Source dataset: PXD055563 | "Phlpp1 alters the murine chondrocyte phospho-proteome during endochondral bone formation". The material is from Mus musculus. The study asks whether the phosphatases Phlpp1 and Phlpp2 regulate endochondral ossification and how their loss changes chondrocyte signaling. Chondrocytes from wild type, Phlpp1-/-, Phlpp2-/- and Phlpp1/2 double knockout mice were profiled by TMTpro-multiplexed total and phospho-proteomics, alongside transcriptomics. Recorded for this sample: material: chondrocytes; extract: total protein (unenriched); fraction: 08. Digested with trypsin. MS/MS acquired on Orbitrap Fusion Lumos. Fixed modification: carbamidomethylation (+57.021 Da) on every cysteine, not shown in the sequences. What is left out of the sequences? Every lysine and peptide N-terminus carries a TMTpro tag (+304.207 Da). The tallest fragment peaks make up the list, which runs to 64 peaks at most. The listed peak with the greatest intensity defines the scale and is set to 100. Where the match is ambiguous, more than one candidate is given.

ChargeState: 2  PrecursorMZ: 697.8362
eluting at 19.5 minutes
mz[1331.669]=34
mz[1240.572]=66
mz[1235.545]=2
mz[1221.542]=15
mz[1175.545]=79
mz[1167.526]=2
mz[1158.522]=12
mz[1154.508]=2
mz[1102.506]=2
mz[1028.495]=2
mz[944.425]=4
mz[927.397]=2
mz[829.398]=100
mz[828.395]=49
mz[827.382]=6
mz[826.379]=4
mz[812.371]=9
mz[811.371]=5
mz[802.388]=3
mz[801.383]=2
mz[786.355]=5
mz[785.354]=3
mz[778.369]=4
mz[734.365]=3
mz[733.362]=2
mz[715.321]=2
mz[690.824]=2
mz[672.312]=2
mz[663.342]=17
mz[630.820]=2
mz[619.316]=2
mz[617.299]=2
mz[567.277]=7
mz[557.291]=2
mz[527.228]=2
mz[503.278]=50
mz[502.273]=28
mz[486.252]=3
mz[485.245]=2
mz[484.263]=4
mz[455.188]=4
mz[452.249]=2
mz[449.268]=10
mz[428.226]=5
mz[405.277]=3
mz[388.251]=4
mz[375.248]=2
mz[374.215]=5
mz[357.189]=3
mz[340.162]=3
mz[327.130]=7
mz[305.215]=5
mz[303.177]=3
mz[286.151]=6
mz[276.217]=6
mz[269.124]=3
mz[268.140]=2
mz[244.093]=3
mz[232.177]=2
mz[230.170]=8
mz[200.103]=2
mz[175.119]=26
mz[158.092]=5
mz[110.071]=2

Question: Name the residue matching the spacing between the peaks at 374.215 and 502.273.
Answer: Observed 128.058, residue mass 128.059, matched to glutamine (Q).

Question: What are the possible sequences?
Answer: M(ox)DPNDQAQR - 0.99

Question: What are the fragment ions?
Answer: 175.119 = y1 | 303.177 = y2 | 374.215 = y3 | 502.273 = y4 | 617.299 = y5 | 828.395 = y7 | 452.249 = b1 | 567.277 = b2 | 778.369 = b4 | 158.092 = y1-NH3 | 286.151 = y2-NH3 | 357.189 = y3-NH3 | 484.263 = y4-H2O | 485.245 = y4-NH3 | 811.371 = y7-NH3 | 503.278 = b2-CH4SO | 829.398 = b5-CH4SO | 1028.495 = b7-CH4SO | 327.130 = internal DPN | 455.188 = internal PNDQ | 305.215 = intact tag

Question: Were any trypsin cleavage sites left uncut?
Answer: None were missed.

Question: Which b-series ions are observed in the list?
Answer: b1, b2 and b4.